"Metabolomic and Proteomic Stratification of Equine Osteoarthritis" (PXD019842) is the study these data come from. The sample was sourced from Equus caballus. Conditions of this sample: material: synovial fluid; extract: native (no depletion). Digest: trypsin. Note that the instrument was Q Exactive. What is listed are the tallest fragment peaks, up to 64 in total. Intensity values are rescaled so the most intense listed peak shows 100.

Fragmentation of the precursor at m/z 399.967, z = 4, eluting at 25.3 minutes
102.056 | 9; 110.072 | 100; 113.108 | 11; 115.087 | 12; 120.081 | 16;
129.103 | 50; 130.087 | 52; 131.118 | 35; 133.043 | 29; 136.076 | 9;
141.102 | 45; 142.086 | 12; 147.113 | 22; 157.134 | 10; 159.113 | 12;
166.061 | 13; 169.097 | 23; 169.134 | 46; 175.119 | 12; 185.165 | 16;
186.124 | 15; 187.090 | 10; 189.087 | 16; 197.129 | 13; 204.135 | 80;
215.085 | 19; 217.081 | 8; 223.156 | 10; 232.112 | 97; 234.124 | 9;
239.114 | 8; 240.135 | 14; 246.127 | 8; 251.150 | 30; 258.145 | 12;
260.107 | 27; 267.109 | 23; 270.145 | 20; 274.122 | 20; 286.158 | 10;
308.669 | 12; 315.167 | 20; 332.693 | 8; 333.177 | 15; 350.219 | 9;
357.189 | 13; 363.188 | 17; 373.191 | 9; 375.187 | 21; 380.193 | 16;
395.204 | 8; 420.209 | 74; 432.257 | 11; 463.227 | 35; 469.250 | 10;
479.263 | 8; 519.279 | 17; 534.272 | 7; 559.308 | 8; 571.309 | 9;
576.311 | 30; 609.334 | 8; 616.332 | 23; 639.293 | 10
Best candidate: LC(cam)VLHEKTPVSE(cam)K (favoured)
Marked peaks: Imm-H at 110.072; y3 at 420.209; y1-NH3 at 130.087; y1-H2O at 129.103; Imm-C(cam) at 133.043; y5 at 616.332; y1 at 147.113; y2-H2O at 315.167; b2 at 274.122; y4 at 519.279; LHE internal at 380.193; y2 at 333.177; y5^2 at 308.669; Imm-E at 102.056; b3 at 373.191; VLH internal at 350.219; a2 at 246.127; HEK internal at 395.204; VLHE internal at 479.263